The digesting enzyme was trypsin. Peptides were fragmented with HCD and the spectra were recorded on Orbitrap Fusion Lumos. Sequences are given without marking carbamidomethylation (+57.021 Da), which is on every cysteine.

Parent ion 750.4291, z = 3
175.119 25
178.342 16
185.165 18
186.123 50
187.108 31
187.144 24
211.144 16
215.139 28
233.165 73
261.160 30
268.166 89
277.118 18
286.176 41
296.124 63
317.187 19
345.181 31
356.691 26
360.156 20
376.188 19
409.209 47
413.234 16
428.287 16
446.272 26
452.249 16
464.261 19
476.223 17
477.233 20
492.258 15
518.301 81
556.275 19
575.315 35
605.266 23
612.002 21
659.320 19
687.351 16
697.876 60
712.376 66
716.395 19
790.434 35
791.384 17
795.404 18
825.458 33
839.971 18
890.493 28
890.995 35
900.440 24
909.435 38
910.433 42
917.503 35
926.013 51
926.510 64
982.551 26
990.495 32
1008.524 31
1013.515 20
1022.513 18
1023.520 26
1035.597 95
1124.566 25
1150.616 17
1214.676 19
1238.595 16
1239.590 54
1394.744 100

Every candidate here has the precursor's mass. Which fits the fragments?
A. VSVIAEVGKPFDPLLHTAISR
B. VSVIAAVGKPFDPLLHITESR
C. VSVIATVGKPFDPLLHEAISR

The answer is C, VSVIATVGKPFDPLLHEAISR. Matched b and y ions stand at 7 for A, 6 for B and 20 for C.

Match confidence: 0.99
Fragment assignments:
175.119 y1
186.123 GK internal
187.108 b2
211.144 PL internal
268.166 b3-H2O
286.176 b3
356.691 y6++
360.156 PFD internal
413.234 y7++
446.272 y4
518.301 y9++
575.315 y5
697.876 y12++
712.376 y6
790.434 y14++
825.458 y7
839.971 y15++
890.493 y16++
890.995 y16++ 13C
917.503 y17-NH3++
926.013 y17++
926.510 y17++ 13C
982.551 y18++
1035.597 y9
1150.616 y10
1214.676 b12
1394.744 y12
Looks chimeric with: LFDTIDNLDYAAK, 2+, precursor 749.88. Ions: b2 261.160, b3 376.188, y4 452.249, b4 477.233, y8 909.435, y9 1022.513, y11 1238.595